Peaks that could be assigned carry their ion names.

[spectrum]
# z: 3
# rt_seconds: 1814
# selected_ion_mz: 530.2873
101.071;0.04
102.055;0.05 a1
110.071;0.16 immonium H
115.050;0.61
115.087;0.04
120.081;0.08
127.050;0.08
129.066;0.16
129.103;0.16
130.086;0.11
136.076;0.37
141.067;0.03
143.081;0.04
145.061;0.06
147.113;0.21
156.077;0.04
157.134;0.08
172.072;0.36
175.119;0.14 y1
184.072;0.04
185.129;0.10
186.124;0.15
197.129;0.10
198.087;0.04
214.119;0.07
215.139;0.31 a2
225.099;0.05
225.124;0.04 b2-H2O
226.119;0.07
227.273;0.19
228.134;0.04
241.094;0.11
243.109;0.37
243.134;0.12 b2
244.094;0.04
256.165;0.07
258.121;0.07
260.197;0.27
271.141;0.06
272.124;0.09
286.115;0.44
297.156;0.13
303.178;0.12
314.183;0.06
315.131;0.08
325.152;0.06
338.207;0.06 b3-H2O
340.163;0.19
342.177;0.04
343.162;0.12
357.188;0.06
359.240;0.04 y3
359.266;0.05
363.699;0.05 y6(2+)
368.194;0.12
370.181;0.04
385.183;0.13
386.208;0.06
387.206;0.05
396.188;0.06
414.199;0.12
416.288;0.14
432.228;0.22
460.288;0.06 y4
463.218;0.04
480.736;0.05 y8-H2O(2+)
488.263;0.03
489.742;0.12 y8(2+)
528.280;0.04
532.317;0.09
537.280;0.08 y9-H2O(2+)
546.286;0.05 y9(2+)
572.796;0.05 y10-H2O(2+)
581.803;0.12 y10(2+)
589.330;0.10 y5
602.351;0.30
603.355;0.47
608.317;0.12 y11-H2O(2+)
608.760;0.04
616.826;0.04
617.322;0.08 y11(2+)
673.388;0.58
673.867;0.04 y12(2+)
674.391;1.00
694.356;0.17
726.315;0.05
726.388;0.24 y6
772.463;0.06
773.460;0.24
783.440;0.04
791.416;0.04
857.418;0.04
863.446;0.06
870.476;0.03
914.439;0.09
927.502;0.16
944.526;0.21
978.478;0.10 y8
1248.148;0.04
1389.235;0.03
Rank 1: ELLAALN[+0.9840]HHETALR (99%)
Mods: deamidation on N7
Precursor mass error: +2.0 ppm
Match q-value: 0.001
Precursor neutral mass: 1587.840 Da
Order not fixed by the main ion series: E1-L2, N7-H8, A12-L13

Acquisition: Proteolysis: trypsin. For these spectra the fragmentation method was HCD.